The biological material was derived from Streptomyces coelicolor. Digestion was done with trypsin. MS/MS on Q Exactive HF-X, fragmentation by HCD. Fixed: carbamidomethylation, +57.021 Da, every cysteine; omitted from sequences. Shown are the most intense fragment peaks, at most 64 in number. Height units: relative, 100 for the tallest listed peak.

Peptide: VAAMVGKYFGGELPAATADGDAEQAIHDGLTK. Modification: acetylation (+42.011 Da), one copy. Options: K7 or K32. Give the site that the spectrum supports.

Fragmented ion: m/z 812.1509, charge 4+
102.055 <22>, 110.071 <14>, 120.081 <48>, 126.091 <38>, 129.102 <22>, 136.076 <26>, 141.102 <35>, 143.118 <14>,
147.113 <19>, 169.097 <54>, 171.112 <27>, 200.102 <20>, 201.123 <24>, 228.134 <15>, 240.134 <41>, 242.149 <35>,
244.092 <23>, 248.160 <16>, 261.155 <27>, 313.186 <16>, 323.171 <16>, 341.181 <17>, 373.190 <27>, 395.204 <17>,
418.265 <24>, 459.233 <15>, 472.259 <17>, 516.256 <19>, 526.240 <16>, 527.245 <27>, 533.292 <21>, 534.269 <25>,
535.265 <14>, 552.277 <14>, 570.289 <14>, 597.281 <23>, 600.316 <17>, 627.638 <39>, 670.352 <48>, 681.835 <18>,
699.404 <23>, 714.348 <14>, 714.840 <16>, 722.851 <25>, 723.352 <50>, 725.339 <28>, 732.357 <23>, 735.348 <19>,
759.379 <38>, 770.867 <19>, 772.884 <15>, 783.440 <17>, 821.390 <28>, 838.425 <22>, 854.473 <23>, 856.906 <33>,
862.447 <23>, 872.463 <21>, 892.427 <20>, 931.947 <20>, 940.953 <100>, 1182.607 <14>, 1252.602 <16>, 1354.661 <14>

The assignment to K7 agrees with y19^3+ at 627.638, y6 at 670.352 and y19^2+ at 940.953, while the assignment to K32 does not. With the modification at K7, the peptide reads VAAMVGK[Acetyl]YFGGELPAATADGDAEQAIHDGLTK.

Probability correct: 0.99
Fragment ions: {"147.113": "y1", "248.160": "y2", "418.265": "y4", "533.292": "y5", "670.352": "y6", "783.440": "y7", "854.473": "y8", "1182.607": "y11", "1354.661": "y13", "735.348": "y14^2+", "770.867": "y15^2+", "821.390": "y16^2+", "856.906": "y17^2+", "892.427": "y18^2+", "940.953": "y19^2+", "627.638": "y19^3+", "171.112": "b2", "242.149": "b3", "373.190": "b4", "472.259": "b5", "862.447": "b8", "1252.602": "b12", "129.102": "y1-18", "201.123": "y4-17^2+", "931.947": "y19-18^2+", "143.118": "a2", "141.102": "int(PA-28)", "169.097": "int(PA)", "200.102": "int(QA)", "228.134": "int(GK[Acetyl])", "240.134": "int(PAA)", "244.092": "int(GGE)", "313.186": "int(QAI)", "341.181": "int(PAAT)", "527.245": "int(PAATAD)", "102.055": "imm(E)", "110.071": "imm(H)", "120.081": "imm(F)", "126.091": "imm(K(ac)-17)", "136.076": "imm(Y)"}